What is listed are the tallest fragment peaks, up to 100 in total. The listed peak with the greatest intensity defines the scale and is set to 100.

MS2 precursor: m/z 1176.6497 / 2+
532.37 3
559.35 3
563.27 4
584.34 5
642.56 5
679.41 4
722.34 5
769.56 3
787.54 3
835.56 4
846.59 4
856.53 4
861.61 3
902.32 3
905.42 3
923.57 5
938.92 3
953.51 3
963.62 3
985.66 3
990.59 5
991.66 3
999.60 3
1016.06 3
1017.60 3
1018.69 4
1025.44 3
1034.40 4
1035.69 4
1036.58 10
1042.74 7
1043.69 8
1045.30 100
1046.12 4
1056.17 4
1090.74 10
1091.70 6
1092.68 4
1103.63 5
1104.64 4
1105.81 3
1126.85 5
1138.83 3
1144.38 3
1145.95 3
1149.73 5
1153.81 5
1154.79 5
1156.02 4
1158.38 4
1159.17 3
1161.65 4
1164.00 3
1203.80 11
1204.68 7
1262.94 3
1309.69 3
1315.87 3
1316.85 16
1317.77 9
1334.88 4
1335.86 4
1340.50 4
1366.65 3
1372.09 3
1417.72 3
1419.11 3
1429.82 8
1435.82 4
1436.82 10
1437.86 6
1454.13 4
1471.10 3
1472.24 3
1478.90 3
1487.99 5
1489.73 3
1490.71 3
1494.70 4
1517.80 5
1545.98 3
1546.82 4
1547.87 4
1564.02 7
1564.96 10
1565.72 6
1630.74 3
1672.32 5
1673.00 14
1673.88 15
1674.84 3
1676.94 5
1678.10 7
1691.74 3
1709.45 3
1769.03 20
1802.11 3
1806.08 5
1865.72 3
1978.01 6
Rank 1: (+57.02)-AIVNEPEILLLDESLSALDLK
Probability correct: 70%
Not ruled out: something else (30%)
Observed mass: 2351.285 Da
Fragment assignments: 1769.03 y16; 1316.85 y12; 1203.80 y11; 1090.74 y10; 1036.58 b9; 1317.77 y12+i; 1429.82 y13; 1204.68 y11+i; 1978.01 b18; 1091.70 y10+i; 1149.73 b10; 584.34 b5; 923.57 b8; 1018.69 b9-18; 846.59 y8; 559.35 y5; 1262.94 b11; 905.42 b8-18

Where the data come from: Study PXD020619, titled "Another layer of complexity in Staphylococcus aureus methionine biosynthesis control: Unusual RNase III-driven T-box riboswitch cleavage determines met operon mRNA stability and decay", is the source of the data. The sample material stems from Staphylococcus aureus subsp. aureus str. Newman. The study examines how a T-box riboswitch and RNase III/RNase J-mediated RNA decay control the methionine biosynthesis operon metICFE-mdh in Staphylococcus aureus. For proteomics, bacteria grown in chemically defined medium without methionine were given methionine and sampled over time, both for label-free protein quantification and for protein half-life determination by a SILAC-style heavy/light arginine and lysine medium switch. The sample: strain: Newman; material: cells; medium: chemically defined medium without methionine; treatment: methionine addition after methionine deprivation; dose: 10 mM methionine; time: 240 min after methionine addition; method: Orbitrap Elite, label-free. Digested with trypsin. Fragmented by CID. Low-resolution MS/MS; allow 0.5 m/z on fragment masses.